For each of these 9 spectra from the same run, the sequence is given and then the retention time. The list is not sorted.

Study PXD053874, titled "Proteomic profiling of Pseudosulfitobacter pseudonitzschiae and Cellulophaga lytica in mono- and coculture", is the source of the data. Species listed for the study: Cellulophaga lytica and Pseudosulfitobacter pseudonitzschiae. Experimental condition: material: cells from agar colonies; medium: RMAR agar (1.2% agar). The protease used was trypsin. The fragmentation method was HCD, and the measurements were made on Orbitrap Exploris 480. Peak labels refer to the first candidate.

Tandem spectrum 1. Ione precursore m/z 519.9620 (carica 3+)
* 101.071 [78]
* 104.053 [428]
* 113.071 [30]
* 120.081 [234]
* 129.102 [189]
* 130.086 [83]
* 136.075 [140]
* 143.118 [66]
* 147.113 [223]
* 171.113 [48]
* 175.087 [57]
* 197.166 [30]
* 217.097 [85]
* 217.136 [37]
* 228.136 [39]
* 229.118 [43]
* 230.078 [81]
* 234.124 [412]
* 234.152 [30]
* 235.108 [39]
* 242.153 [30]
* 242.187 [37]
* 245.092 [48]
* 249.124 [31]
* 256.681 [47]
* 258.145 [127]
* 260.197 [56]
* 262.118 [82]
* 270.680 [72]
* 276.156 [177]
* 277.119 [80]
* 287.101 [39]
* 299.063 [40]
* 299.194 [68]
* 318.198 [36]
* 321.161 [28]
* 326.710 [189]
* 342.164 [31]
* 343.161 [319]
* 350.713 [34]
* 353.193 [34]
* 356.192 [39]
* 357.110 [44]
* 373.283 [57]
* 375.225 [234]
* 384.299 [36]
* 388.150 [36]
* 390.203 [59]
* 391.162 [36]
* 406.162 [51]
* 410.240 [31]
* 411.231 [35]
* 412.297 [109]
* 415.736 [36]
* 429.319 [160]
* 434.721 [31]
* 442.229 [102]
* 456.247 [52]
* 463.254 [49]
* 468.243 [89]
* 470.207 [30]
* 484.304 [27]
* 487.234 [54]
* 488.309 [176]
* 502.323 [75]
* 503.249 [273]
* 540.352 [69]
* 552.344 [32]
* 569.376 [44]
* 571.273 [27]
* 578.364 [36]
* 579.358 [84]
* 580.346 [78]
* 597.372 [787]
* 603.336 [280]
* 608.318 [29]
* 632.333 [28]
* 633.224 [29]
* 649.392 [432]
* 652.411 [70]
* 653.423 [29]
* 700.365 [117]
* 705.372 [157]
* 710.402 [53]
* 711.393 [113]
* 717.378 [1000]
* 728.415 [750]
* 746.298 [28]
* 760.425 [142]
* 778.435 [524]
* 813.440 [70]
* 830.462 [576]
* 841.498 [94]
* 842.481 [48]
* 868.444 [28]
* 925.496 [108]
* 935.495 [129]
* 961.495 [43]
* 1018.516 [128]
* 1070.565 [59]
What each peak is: y1 +K (147.113) | y2 +E (276.156) | y3 +V (375.225) | y4 +L (488.309) | y5 +D (603.336) | y6 +N (717.378) | y7 +I (830.462) | y7^2+ (415.736) | y8 +M (961.495) | y9 +G (1018.516) | b2 +KL (242.187) | b4 +GL (412.297) | b5 +Q (540.352) | b5^2+ (270.680) | b6 +G (597.372) | b7 +M (728.415) | b8 +I (841.498) | b10 +ND (1070.565) | y1-18 (129.102) | y1-17 (130.086) | y2-18 (258.145) | y7-17 (813.440) | b6-18 (579.358) | b6-17 (580.346) | b7-18 (710.402) | b7-17 (711.393) | a4 (384.299) | a6 (569.376) | internal LG-28 (143.118) | internal LG (171.113) | internal IN (228.136) | internal DL (229.118) | internal ND (230.078) | internal IND (343.161) | internal GLQG (356.192) | internal NDLV (442.229) | internal INDL (456.247) | immonium Q (101.071) | immonium M (104.053)
Possible identities:
* KLGLQGMINDLVEK (confident)
Likely interfering peptide: NFEFELIK (2+), giving y2 (260.197) | b2 (262.118) | y3 (373.283) | b3 (391.162) | y4 (502.323) | y5 (649.392) | y6 (778.435)
Retention time: 36.6 min

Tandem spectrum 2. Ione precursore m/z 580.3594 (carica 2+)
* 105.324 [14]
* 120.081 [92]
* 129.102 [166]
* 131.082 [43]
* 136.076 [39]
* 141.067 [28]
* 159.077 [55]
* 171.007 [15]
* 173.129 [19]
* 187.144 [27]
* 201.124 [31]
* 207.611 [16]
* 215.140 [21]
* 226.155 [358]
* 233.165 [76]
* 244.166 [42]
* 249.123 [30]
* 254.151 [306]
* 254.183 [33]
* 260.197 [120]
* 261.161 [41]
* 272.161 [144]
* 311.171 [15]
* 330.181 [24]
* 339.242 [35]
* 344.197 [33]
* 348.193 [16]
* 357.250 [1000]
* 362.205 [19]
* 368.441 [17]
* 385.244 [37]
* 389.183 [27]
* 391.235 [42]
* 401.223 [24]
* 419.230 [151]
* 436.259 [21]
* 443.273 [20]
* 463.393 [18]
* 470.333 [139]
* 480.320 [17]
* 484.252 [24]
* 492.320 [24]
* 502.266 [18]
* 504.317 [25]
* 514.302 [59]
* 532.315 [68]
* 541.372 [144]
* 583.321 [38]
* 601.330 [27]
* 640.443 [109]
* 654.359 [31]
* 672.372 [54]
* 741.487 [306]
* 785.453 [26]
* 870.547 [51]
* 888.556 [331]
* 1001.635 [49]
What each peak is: y2 +KL (260.197) | y3 +P (357.250) | y4 +I (470.333) | y5 +A (541.372) | y6 +V (640.443) | y7 +T (741.487) | y8 +F (888.556) | y9 +I (1001.635) | b2 +GT (159.077) | b3 +I (272.161) | b4 +F (419.230) | y3-18 (339.242) | y8-18 (870.547) | y9-18^2+ (492.320) | b2-18 (141.067) | b3-18 (254.151) | b4-18 (401.223) | b5-18 (502.266) | b6-18 (601.330) | b7-18 (672.372) | b8-18 (785.453) | a2 (131.082) | a3 (244.166) | a4 (391.235) | internal TV-28 (173.129) | internal TI-28 (187.144) | internal TV (201.124) | internal TI (215.140) | internal PK (226.155) | internal IF-28 (233.165) | internal FT (249.123) | internal IF (261.161) | internal FTV-18 (330.181) | internal TIF-18 (344.197) | internal FTV (348.193) | internal TIF (362.205) | internal TVAI (385.244) | immonium F (120.081)
Possible identities:
* GTIFTVAIPKL (confident)
Retention time: 43.5 min

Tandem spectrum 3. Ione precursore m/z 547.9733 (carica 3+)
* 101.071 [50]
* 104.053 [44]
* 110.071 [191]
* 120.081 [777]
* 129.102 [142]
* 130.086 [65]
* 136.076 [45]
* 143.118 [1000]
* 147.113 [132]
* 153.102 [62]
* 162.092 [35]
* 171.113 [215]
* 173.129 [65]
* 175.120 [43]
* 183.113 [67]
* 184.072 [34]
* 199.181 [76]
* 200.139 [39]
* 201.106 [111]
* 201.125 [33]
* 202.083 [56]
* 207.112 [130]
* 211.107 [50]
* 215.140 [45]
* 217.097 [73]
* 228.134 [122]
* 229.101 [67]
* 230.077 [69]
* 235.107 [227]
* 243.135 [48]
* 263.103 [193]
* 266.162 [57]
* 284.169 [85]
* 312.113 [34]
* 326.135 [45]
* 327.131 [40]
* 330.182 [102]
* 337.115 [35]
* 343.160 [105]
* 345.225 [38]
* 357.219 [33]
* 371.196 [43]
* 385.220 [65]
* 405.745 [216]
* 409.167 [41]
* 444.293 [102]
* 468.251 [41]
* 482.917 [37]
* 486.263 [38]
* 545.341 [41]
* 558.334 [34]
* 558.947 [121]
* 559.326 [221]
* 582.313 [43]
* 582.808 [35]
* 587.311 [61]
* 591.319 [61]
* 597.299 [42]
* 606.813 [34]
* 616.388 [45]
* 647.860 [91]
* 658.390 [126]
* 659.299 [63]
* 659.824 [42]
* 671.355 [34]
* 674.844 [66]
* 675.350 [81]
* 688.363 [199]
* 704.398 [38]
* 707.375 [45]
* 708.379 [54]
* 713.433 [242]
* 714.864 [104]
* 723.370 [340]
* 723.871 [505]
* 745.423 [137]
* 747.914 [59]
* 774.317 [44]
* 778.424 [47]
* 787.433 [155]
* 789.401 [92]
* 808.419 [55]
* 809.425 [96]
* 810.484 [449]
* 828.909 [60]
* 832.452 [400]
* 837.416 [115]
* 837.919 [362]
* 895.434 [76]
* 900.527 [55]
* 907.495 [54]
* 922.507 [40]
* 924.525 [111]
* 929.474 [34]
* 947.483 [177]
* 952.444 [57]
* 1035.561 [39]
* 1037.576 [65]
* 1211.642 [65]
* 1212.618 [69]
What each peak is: y1 +K (147.113) | y5 (545.341) | y7 +PA (713.433) | y7^2+ (357.219) | y8 +P (810.484) | y8^2+ (405.745) | y9 +N (924.525) | y11^2+ +EQ (591.319) | y12^2+ +I (647.860) | y13^2+ +I (704.398) | y14^2+ +S (747.914) | b2 +FS (235.107) | b8 (929.474) | y1-18 (129.102) | y1-17 (130.086) | y9-17 (907.495) | y10-17 (1035.561) | y11-18^2+ (582.313) | y11-17^2+ (582.808) | b2-18 (217.097) | b3-18 (330.182) | a2 (207.112) | immonium Q (101.071) | immonium F (120.081)
Possible identities:
* FSIIEQNPPAGNKVK (confident)
Likely interfering peptide: FDSSVDVAVR (2+), giving y1 (175.120) | b2 (263.103) | y3 (345.225) | y4 (444.293) | y6 (658.390) | y7 (745.423) | y8 (832.452) | y9 (947.483)
Retention time: 21.9 min

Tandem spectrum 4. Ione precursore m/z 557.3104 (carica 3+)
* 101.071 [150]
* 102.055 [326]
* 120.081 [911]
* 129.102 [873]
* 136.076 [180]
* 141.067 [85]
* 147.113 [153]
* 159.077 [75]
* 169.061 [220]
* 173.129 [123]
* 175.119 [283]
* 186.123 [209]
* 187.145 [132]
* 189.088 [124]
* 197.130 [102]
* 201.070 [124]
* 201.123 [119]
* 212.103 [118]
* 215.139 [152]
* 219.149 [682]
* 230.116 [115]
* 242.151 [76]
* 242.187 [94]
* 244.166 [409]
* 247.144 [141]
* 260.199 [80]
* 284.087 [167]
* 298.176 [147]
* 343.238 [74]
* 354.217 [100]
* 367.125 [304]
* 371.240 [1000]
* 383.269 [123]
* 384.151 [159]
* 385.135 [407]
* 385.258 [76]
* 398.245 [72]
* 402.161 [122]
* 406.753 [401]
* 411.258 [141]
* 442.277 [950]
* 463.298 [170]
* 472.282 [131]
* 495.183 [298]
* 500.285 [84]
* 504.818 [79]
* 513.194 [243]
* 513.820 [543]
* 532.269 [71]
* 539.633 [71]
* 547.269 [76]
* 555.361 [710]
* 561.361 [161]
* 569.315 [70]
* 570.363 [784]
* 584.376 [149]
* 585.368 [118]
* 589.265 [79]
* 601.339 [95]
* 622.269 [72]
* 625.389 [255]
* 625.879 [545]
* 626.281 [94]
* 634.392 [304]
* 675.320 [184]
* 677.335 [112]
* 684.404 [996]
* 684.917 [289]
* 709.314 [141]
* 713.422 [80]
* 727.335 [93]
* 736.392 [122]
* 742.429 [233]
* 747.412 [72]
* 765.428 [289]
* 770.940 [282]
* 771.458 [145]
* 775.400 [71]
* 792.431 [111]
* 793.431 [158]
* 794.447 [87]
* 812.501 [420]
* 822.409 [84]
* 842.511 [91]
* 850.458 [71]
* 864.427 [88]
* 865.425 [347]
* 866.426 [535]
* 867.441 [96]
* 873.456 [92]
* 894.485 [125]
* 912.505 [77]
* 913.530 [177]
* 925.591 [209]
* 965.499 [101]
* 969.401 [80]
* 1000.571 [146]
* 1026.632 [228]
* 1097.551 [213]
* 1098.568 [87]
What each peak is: y1 +R (175.119) | y3 +PV (371.240) | y3^2+ (186.123) | y4 +A (442.277) | y5 +L (555.361) | y6 +E (684.404) | y7 +K (812.501) | y7^2+ (406.753) | y8 +L (925.591) | y8^2+ (463.298) | y9 +T (1026.632) | y9^2+ (513.820) | y10^2+ +L (570.363) | y11^2+ +Q (634.392) | y12^2+ +T (684.917) | y13^2+ +D (742.429) | y14^2+ +G (770.940) | y3-17 (354.217) | y7-17^2+ (398.245) | y9-18^2+ (504.818) | y10-18^2+ (561.361) | y11-18^2+ (625.389) | y11-17^2+ (625.879) | b2-18 (169.061) | b3-18 (284.087) | b4-18 (385.135) | b5-18 (513.194) | b6-18 (626.281) | b10-18 (1097.551) | a1 (102.055) | a2 (159.077) | internal LT-28 (187.145) | internal PV (197.130) | internal TQ-18 (212.103) | internal LT (215.139) | internal TQ (230.116) | internal QL (242.151) | internal LK (242.187) | internal GDTQ (402.161) | immonium Q (101.071)
Possible identities:
* EGDTQLTLKELAPVR (confident)
Retention time: 28.3 min

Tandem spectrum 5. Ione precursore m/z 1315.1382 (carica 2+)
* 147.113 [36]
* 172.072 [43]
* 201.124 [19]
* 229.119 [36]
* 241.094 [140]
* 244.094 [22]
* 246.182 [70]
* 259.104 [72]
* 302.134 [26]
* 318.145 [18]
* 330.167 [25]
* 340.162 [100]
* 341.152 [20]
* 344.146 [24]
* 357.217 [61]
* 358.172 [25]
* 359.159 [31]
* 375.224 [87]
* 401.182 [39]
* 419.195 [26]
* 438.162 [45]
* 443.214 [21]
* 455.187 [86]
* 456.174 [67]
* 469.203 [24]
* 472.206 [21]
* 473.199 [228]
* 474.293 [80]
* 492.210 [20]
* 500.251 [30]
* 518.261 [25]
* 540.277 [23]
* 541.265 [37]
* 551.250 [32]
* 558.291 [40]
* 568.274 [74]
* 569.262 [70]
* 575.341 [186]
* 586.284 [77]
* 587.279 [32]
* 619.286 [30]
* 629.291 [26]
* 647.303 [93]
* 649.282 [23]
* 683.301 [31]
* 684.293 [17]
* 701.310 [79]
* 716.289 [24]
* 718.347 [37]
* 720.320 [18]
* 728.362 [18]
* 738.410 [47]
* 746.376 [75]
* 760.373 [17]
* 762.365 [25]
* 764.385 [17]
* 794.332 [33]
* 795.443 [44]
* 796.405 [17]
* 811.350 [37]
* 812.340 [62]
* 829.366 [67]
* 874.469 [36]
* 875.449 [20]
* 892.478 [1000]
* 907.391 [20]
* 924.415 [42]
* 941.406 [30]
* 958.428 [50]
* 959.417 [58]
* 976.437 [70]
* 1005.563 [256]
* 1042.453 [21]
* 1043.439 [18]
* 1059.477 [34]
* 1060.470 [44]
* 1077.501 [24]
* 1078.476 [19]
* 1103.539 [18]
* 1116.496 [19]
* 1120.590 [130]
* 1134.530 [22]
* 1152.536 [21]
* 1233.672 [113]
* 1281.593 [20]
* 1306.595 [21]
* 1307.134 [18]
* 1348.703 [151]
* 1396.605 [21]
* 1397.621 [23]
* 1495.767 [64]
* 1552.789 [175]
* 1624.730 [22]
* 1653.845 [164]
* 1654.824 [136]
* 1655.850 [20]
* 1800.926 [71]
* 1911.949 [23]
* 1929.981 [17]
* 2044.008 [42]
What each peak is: y1 +K (147.113) | y2 +V (246.182) | y3 +E (375.224) | y4 +V (474.293) | y5 +T (575.341) | y6 +Y (738.410) | y8 +PG (892.478) | y9 +L (1005.563) | y10 +D (1120.590) | y11 +L (1233.672) | y12 +D (1348.703) | y13 +F (1495.767) | y14 +G (1552.789) | y15 +T (1653.845) | y16 +F (1800.926) | y18 +DQ (2044.008) | b2 +NG (172.072) | b3 +S (259.104) | b4 +V (358.172) | b5 +D (473.199) | b6 +I (586.284) | b7 +D (701.310) | b8 +Q (829.366) | b9 +F (976.437) | b13 (1396.605) | b15 +LD (1624.730) | y3-18 (357.217) | y8-18 (874.469) | y8-17 (875.449) | y17-17 (1911.949) | b3-18 (241.094) | b4-18 (340.162) | b5-18 (455.187) | b5-17 (456.174) | b6-18 (568.274) | b6-17 (569.262) | b7-18 (683.301) | b8-18 (811.350) | b8-17 (812.340) | b9-18 (958.428) | b9-17 (959.417) | b10-18 (1059.477) | b10-17 (1060.470) | b11-18 (1116.496) | a6 (558.291) | internal TV (201.124) | internal DI (229.119) | internal DQ (244.094) | internal SVD (302.134) | internal PGY (318.145) | internal TVE (330.167) | internal DID (344.146) | internal GSVD (359.159) | internal PGYT (419.195) | internal VDID (443.214) | internal DIDQ (472.206) | internal DQFT (492.210) | internal PGYTV (518.261) | internal PGYTVE (647.303)
Possible identities:
* NGSVDIDQFTGFDLDLPGYTVEVK (confident)
Retention time: 47.7 min

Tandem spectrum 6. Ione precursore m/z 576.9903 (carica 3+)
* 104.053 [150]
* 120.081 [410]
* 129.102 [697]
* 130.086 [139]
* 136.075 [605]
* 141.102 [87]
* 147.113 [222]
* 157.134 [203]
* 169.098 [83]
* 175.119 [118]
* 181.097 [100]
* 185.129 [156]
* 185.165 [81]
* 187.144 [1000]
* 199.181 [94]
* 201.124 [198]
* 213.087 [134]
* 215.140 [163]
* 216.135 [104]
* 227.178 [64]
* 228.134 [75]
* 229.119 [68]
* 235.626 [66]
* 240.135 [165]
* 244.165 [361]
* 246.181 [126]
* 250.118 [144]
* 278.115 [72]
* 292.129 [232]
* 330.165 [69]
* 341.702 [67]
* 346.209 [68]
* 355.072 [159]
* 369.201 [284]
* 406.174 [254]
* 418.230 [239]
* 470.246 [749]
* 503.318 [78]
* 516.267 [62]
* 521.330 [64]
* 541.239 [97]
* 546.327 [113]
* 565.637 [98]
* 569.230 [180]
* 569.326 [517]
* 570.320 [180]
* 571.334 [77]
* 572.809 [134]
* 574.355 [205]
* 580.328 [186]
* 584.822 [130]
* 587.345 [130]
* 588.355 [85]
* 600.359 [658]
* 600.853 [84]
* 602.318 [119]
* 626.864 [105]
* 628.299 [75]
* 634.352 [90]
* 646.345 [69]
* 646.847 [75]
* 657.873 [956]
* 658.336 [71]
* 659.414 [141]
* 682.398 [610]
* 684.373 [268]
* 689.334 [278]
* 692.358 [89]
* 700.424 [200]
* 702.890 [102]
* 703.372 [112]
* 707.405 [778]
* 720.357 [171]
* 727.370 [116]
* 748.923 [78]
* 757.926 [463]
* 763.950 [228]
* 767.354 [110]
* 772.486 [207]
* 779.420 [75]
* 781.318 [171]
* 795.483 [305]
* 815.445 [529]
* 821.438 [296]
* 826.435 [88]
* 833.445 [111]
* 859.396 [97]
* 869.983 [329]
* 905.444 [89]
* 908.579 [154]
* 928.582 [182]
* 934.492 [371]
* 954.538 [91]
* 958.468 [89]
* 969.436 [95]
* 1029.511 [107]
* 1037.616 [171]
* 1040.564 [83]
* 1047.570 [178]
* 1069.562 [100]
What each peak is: y1 +R (175.119) | y3 +GH (369.201) | y4 +T (470.246) | y4^2+ (235.626) | y5 +V (569.326) | y6 +L (682.398) | y6^2+ (341.702) | y7 +I (795.483) | y8 +I (908.579) | y9 +E (1037.616) | y11^2+ +SK (626.864) | y13^2+ +DF (757.926) | b2 +TI (215.140) | b3 +D (330.165) | b6 +FSK (692.358) | b8 +EI (934.492) | b9 +I (1047.570) | y10-18^2+ (574.355) | y13-18^2+ (748.923) | a2 (187.144) | immonium F (120.081)
Possible identities:
* TIDFSKEIILVTGHR (probable)
Retention time: 35.8 min

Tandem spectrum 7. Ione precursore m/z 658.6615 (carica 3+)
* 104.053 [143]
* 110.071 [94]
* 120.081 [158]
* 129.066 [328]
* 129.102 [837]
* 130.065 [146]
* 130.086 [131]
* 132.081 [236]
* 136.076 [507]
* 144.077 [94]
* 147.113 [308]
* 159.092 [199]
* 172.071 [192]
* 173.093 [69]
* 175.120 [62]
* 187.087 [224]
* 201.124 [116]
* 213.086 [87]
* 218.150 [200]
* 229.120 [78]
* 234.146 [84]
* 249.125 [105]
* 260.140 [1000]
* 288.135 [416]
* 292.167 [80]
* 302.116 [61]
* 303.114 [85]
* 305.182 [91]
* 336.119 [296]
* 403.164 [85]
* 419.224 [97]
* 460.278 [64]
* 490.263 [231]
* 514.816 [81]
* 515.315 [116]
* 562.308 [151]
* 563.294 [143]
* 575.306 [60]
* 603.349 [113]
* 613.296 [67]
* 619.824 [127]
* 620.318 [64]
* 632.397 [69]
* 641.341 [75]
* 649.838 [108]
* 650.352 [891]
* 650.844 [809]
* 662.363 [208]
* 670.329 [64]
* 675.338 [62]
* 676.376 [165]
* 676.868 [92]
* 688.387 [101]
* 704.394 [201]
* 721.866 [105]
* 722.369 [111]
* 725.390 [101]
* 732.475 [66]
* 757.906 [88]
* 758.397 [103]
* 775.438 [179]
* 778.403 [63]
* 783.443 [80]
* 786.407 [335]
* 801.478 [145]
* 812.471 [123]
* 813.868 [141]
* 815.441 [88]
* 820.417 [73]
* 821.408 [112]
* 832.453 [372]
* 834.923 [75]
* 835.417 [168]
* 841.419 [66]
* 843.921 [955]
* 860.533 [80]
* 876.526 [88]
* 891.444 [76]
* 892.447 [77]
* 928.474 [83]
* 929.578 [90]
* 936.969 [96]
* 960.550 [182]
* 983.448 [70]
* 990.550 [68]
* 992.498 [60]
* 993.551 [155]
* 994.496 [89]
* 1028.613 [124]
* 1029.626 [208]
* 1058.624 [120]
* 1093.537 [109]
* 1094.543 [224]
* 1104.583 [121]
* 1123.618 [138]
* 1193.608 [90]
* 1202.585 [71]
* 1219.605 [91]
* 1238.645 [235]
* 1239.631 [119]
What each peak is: y1 +K (147.113) | y2 +A (218.150) | y3 +S (305.182) | y4 +N (419.224) | y5 +A (490.263) | y6 +I (603.349) | y7 +T (704.394) | y8 +Q (832.453) | y9 +K (960.550) | y10 +Y (1123.618) | y10^2+ (562.308) | y11 +D (1238.645) | y11^2+ (619.824) | y12^2+ +I (676.376) | y13^2+ +Y (757.906) | y14^2+ +G (786.407) | y15^2+ +D (843.921) | y16^2+ +W (936.969) | b2 +TW (288.135) | b3 +D (403.164) | y1-18 (129.102) | y1-17 (130.086) | y2-17 (201.124) | y15-18^2+ (834.923) | y15-17^2+ (835.417) | a2 (260.140) | internal ID (229.120) | internal YK (292.167) | internal WD (302.116) | internal DGY (336.119) | immonium Y (136.076) | immonium W (159.092)
Possible identities:
* TWDGYIDYKQTIANSAK (confident)
Retention time: 28.7 min

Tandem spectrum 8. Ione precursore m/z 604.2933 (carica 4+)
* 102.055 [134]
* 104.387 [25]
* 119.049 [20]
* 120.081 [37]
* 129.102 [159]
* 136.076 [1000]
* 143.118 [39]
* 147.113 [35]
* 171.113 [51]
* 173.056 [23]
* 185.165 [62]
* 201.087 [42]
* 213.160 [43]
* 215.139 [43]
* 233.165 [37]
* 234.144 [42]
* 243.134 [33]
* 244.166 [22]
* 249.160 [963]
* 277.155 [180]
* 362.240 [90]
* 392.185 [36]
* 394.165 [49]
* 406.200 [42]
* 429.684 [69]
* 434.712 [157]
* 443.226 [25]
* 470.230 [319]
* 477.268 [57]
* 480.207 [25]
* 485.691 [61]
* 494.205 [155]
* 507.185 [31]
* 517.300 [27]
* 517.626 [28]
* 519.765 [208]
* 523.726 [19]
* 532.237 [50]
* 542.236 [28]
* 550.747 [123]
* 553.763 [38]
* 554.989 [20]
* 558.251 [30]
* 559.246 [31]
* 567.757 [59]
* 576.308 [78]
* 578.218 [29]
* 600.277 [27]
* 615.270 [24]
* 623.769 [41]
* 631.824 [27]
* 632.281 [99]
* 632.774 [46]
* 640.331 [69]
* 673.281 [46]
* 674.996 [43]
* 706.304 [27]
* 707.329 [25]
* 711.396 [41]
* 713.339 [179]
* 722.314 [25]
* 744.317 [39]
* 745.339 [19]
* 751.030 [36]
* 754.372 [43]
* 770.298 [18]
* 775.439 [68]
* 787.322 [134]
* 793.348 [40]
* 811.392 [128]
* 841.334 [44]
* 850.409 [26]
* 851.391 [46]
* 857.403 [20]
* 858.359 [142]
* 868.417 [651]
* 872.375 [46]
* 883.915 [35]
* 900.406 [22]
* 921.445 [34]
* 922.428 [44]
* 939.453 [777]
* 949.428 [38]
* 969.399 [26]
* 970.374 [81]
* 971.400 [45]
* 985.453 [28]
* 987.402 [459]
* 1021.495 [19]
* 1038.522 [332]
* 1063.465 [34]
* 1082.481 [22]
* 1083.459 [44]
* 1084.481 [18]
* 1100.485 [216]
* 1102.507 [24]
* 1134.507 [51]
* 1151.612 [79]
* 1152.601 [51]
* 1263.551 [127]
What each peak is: y1 +K (147.113) | y2 +S (234.144) | y3 +K (362.240) | y4 +D (477.268) | y5 +Y (640.331) | y6 +N (754.372) | y7 +G (811.392) | y7^2+ (406.200) | y8 +G (868.417) | y8^2+ (434.712) | y9 +A (939.453) | y9^2+ (470.230) | y10 +V (1038.522) | y10^2+ (519.765) | y11 +I (1151.612) | y11^2+ (576.308) | y17^2+ (883.915) | y20^3+ +GAK (674.996) | y21^3+ +D (713.339) | y22^3+ +I (751.030) | b2 +YI (277.155) | b3 +D (392.185) | b9 (949.428) | b10 +N (1063.465) | b10^2+ (532.237) | b11 +A (1134.507) | b11^2+ (567.757) | b12 +E (1263.551) | b12^2+ (632.281) | y1-18 (129.102) | y8-18 (850.409) | y8-17 (851.391) | y9-18 (921.445) | y9-17 (922.428) | y10-17 (1021.495) | y12-18^2+ (631.824) | b10-17^2+ (523.726) | b11-17^2+ (559.246) | b12-17^2+ (623.769) | a2 (249.160) | internal VA-28 (143.118) | internal VA (171.113) | internal DG (173.056) | internal IV-28 (185.165) | internal AE (201.087) | internal IV (213.160) | internal EI-28 (215.139) | internal EI (243.134) | immonium E (102.055) | immonium Y (136.076)
Possible identities:
* YIDGAKADDNAEIVAGGNYDKSK (confident)
Retention time: 18.2 min

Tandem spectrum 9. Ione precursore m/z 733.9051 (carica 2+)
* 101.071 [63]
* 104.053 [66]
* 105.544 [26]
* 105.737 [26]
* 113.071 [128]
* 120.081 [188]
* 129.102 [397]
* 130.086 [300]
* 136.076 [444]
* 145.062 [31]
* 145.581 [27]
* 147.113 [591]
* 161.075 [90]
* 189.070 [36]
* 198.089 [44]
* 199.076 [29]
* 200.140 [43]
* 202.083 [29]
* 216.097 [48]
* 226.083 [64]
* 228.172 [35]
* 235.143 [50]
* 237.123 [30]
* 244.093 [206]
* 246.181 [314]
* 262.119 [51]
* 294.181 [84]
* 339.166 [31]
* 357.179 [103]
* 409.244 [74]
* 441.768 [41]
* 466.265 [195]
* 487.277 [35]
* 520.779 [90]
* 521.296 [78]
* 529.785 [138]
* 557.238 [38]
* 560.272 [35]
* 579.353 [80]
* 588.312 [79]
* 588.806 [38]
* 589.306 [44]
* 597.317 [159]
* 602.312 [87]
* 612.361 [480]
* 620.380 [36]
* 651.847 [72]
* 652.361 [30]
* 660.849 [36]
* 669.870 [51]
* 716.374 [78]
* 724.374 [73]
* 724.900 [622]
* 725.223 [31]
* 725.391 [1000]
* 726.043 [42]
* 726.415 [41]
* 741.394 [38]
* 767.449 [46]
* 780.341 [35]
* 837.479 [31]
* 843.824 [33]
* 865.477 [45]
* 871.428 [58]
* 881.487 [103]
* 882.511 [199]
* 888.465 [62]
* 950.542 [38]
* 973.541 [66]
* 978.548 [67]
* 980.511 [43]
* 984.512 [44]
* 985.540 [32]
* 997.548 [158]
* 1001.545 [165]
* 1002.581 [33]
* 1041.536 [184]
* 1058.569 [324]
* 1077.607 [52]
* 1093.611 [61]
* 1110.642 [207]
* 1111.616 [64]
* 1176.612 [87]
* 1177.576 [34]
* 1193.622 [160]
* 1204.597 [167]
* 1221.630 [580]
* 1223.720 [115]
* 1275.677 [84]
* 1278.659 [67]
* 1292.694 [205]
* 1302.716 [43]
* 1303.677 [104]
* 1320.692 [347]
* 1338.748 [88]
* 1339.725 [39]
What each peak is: y1 +K (147.113) | y2 +V (246.181) | y3 +Y (409.244) | y4 +G (466.265) | y5 +L (579.353) | y6 +F (726.415) | y7 +R (882.511) | y7^2+ (441.768) | y8 +D (997.548) | y9 +L (1110.642) | y10 +I (1223.720) | y10^2+ (612.361) | y11 +D (1338.748) | y11^2+ (669.870) | b2 +QD (244.093) | b3 +I (357.179) | b6 +LDR (741.394) | b7 +F (888.465) | b8 +L (1001.545) | b9 +G (1058.569) | b9^2+ (529.785) | b10 +Y (1221.630) | b11 +V (1320.692) | b11^2+ (660.849) | y1-18 (129.102) | y1-17 (130.086) | y2-18 (228.172) | y7-17 (865.477) | y8-17 (980.511) | y9-17 (1093.611) | b2-18 (226.083) | b3-18 (339.166) | b6-17 (724.374) | b7-17 (871.428) | b8-17 (984.512) | b9-17 (1041.536) | b9-18^2+ (520.779) | b10-17 (1204.597) | b10-18^2+ (602.312) | b11-17 (1303.677) | b11-18^2+ (651.847) | a1 (101.071) | a2 (216.097) | a8 (973.541) | a11 (1292.694) | precursor-18^2+ (724.900) | precursor-17^2+ (725.391) | immonium F (120.081) | immonium Y (136.076)
Possible identities:
* QDILDRFLGYVK (confident)
Retention time: 43.7 min